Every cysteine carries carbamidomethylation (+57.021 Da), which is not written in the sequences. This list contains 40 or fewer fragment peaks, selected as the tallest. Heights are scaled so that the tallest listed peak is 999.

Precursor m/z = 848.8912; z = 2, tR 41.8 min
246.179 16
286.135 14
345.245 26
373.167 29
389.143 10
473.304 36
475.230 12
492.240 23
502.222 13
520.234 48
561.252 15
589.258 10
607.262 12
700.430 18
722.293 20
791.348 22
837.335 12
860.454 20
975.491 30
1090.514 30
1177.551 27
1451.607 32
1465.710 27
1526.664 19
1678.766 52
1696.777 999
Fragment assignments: 246.179 is y2+, 286.135 is b3+, 345.245 is y3+, 373.167 is b4+, 473.304 is y4+, 492.240 is a5+, 502.222 is b5-H2O+, 520.234 is b5+, 589.258 is b6-H2O+, 607.262 is b6+, 700.430 is y6+, 722.293 is b7+, 837.335 is b8+, 860.454 is y7+, 975.491 is y8+, 1090.514 is y9+, 1177.551 is y10+, 1451.607 is b13+, 1526.664 is y13+, 1696.777 is precursor+
Rank 1: IGDSFSN[Deamidated]DCNIQVVK
ID confidence: secure, 99%
Chemical formula: C71H113N19O27S
Calculated mass: 1695.7774 Da
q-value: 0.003
Precursor neutral mass: 1695.768 Da
Order taken from the database: I1-G2, N10-I11, V14-K15

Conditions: Proteins were cut into peptides with trypsin.